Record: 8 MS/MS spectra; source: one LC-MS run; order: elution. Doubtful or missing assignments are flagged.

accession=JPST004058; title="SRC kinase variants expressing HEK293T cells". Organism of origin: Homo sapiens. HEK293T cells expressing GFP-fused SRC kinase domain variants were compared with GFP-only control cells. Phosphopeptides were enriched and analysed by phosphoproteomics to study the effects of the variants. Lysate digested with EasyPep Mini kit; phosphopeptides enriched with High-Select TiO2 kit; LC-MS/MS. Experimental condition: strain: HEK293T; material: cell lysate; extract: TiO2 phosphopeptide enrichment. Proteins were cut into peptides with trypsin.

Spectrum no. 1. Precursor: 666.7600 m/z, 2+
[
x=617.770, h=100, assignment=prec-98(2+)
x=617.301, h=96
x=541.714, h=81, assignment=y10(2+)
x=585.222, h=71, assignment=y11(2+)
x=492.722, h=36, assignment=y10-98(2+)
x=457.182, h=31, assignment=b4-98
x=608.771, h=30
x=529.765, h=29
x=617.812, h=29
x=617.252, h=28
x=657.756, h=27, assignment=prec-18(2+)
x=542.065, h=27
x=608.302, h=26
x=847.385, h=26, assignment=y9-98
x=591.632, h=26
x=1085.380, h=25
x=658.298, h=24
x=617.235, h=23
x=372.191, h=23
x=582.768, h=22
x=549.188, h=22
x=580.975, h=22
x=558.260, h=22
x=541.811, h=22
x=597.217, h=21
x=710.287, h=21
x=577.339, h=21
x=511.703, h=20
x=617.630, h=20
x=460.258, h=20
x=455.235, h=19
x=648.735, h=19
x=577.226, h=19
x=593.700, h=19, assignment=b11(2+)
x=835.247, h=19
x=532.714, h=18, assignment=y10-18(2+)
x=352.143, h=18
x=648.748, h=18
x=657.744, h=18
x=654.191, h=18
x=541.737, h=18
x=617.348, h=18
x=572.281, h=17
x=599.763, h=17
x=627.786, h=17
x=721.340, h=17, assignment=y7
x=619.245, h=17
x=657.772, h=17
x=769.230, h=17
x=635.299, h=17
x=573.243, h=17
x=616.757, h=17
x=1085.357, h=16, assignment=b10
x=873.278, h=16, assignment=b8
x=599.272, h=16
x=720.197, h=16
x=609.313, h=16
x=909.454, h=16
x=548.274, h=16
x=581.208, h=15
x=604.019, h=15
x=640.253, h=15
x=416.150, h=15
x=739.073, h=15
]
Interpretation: YSHS[+79.9663]GSSSPDTK [85%] or YSHSGSSS[+79.9663]PDTK [5%] or YSHSGSS[+79.9663]SPDTK [5%]
Protein match: Serine/arginine repetitive matrix protein 2 (SRRM2, Q9UQ35) | Order taken from the database: H3-G5, P9-D10

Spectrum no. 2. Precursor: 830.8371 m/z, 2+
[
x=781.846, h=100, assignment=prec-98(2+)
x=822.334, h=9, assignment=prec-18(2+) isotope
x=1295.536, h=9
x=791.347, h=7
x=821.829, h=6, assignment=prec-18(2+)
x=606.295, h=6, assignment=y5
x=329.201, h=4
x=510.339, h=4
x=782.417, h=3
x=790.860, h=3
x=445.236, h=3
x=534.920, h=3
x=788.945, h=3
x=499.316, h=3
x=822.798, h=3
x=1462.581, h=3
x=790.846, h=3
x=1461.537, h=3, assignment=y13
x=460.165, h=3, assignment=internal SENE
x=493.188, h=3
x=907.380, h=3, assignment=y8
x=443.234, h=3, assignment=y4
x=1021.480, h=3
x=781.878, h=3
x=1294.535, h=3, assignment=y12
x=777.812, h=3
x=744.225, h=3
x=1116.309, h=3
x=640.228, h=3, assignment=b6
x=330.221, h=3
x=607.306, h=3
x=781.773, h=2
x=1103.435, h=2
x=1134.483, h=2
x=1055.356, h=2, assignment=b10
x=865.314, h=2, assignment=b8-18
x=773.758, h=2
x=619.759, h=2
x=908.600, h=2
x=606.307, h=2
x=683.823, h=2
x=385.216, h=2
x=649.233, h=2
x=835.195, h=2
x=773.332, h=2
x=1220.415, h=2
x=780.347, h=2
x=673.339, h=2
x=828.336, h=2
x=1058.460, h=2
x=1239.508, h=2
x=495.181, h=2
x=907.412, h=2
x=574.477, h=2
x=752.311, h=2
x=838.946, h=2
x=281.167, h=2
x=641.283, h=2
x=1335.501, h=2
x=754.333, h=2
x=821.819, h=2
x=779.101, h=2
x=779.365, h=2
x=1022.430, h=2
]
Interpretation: KAS[+79.9663]GSENEGDYNPGR [55%] or KASGS[+79.9663]ENEGDYNPGR [35%]
Protein match: DNA topoisomerase 2-beta (TOP2B, Q02880)

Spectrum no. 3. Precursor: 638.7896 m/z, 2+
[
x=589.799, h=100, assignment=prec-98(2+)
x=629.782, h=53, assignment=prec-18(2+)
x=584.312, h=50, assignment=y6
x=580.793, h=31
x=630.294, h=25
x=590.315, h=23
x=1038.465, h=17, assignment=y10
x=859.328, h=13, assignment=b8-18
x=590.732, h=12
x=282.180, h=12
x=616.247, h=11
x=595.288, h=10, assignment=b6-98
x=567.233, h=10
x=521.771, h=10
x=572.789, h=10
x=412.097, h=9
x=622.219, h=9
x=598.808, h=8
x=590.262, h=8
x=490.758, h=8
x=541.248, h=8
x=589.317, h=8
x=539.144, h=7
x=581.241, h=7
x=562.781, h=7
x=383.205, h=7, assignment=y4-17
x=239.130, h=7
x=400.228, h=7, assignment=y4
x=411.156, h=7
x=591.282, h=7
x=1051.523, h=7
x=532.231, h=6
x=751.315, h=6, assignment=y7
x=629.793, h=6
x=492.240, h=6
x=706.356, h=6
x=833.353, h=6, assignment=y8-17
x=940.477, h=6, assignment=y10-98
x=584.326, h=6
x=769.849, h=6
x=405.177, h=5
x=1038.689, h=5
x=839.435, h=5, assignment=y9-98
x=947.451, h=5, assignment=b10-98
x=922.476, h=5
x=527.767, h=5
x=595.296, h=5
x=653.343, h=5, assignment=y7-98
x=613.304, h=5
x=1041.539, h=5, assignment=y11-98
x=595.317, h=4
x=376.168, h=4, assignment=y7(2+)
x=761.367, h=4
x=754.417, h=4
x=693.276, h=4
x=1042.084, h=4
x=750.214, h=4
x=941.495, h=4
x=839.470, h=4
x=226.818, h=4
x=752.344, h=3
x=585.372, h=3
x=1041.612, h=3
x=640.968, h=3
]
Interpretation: HTTSVS[+79.9663]PSPAGR [90%]
Protein match: Dedicator of cytokinesis protein 4 (DOCK4, Q8N1I0) | Order taken from the database: H1-T2, T3-V5, P7-S8, P9-R12

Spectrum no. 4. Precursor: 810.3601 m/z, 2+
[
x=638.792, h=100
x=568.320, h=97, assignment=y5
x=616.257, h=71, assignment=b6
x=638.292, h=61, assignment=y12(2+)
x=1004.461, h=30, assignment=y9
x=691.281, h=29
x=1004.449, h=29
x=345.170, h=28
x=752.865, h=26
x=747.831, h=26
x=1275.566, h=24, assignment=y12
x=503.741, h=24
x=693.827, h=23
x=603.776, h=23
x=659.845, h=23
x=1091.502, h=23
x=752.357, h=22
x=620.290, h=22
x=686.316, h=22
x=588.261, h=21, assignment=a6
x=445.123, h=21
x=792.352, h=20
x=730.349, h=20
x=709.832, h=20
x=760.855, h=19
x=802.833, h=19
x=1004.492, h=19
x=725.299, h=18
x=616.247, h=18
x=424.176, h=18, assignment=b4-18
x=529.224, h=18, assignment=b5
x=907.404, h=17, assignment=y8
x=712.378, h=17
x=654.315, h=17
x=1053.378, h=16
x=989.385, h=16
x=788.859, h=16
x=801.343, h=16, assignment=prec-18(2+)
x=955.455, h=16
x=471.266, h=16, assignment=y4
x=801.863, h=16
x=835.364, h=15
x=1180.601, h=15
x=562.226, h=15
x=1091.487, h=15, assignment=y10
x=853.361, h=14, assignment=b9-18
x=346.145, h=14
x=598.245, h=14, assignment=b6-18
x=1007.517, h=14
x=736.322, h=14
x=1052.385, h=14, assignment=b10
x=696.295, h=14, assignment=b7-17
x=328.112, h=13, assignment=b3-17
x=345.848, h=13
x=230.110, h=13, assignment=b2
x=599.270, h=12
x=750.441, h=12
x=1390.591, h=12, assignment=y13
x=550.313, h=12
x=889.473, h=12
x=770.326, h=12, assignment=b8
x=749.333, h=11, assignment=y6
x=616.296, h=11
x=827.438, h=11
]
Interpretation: TQDPSSPGTT[+79.9663]PPQAR [98%]
Protein match: Chromatin assembly factor 1 subunit B (CHAF1B, Q13112) | Order taken from the database: T1-Q2, P4-S5, P12-R15

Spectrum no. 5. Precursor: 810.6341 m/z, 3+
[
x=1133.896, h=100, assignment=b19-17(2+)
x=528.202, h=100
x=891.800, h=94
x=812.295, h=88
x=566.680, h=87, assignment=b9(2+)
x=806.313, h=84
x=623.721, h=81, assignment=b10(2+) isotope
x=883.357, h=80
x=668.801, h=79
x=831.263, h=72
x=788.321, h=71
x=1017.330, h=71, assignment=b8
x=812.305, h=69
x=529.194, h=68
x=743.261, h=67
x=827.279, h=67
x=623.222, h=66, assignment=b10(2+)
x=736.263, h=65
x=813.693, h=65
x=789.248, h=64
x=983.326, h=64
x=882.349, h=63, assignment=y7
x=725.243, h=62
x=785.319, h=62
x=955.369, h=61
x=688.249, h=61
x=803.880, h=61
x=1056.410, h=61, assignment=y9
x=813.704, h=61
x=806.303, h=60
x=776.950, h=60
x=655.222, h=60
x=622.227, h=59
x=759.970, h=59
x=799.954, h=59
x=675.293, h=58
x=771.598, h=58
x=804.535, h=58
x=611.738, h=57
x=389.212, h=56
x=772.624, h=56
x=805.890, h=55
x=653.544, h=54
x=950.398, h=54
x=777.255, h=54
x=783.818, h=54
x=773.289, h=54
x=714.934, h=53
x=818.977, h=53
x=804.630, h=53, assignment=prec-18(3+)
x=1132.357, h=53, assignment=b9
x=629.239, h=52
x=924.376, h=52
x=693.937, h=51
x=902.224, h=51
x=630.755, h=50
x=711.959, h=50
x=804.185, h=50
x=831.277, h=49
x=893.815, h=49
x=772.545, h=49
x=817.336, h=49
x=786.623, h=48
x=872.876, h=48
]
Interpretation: KDEC[+57.0215]S[+79.9663]SETDLESSC[+57.0215]EETESK [45%] or KDEC[+57.0215]SS[+79.9663]ETDLESSC[+57.0215]EETESK [40%]
Protein match: Zinc finger protein Rlf (RLF, Q13129)

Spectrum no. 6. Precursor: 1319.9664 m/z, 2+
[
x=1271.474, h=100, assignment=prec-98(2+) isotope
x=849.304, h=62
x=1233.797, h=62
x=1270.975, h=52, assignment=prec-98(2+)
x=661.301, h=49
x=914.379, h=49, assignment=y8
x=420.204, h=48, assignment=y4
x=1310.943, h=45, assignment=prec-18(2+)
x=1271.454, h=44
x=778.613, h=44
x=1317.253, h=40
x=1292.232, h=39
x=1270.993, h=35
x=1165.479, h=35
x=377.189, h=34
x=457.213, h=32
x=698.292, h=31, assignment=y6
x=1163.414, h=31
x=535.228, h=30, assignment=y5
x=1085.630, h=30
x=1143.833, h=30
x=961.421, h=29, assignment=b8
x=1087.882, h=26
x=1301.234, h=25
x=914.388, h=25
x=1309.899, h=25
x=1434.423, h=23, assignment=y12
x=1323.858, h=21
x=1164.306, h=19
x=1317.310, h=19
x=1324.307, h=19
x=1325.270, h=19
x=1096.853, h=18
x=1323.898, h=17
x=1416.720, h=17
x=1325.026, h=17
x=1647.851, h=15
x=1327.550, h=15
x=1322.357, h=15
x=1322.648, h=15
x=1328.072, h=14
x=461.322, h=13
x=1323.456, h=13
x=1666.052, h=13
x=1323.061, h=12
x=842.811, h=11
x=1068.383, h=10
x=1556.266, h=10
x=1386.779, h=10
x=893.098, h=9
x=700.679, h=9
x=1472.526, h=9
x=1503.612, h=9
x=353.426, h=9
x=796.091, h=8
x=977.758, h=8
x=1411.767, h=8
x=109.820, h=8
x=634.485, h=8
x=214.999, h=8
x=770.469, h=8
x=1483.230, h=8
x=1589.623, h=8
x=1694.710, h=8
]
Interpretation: KETWDTAEEDS[+79.9663]GT[+79.9663]DSEYDESGK [70%] or KETWDTAEEDS[+79.9663]GTDS[+79.9663]EYDESGK [10%] or KETWDTAEEDSGT[+79.9663]DS[+79.9663]EYDESGK [10%]
Protein match: Ubiquitin carboxyl-terminal hydrolase 47 (USP47, Q96K76)

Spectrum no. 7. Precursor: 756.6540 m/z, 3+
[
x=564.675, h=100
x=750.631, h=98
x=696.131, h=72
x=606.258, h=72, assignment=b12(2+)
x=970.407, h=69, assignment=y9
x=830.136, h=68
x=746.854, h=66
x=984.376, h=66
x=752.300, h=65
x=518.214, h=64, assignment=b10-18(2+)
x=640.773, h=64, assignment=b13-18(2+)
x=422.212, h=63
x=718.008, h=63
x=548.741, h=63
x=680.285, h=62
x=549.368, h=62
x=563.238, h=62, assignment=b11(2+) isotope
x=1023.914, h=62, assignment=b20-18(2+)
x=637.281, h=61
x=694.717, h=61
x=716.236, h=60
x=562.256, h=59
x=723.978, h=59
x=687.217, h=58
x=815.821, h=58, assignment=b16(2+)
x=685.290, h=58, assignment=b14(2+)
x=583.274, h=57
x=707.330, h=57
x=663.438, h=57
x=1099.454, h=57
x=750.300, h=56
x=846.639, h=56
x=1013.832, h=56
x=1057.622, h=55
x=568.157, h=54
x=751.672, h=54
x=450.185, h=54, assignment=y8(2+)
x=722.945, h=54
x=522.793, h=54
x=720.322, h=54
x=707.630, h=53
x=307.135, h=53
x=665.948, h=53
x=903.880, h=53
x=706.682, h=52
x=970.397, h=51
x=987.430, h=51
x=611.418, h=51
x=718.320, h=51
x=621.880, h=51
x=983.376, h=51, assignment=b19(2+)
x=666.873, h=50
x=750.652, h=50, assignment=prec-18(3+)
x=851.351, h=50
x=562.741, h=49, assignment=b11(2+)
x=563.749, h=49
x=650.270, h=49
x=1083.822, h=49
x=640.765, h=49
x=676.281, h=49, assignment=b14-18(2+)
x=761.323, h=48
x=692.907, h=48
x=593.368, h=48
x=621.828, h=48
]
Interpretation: KSSSGPVWS[+79.9663]GASSAC[+57.0215]TS[+79.9663]PAVGK [20%] or KSSS[+79.9663]GPVWSGASSAC[+57.0215]TS[+79.9663]PAVGK [15%] or KS[+79.9663]SSGPVWSGASSAC[+57.0215]TS[+79.9663]PAVGK [10%] or KSS[+79.9663]SGPVWSGASSAC[+57.0215]TS[+79.9663]PAVGK [10%]

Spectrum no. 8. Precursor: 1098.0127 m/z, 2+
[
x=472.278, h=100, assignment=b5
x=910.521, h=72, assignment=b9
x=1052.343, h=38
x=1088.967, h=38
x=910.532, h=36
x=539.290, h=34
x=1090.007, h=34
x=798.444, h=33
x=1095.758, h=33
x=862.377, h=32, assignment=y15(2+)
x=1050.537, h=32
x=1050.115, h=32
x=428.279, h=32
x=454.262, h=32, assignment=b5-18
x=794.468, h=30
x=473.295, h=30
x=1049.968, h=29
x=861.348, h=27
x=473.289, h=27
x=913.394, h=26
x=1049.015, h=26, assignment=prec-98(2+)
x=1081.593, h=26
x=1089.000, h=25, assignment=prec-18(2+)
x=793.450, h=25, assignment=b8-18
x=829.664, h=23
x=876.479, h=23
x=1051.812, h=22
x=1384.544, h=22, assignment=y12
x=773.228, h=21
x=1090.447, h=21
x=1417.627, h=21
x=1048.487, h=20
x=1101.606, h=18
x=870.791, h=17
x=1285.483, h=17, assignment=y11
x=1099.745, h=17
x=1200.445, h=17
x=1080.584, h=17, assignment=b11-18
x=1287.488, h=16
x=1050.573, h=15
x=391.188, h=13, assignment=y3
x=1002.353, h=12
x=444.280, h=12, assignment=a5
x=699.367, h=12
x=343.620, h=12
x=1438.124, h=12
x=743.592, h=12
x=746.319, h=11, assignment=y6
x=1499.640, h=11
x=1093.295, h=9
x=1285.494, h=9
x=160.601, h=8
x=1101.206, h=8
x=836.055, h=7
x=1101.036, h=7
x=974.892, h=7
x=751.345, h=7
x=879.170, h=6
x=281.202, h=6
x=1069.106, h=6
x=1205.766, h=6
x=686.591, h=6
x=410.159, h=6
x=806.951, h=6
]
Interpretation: LGSLTPEIVSTPSS[+79.9663]PEEEDK [45%] or LGSLTPEIVSTPS[+79.9663]SPEEEDK [25%] or LGSLTPEIVST[+79.9663]PSSPEEEDK [15%]
Protein match: UBX domain-containing protein 2B (UBXN2B, Q14CS0)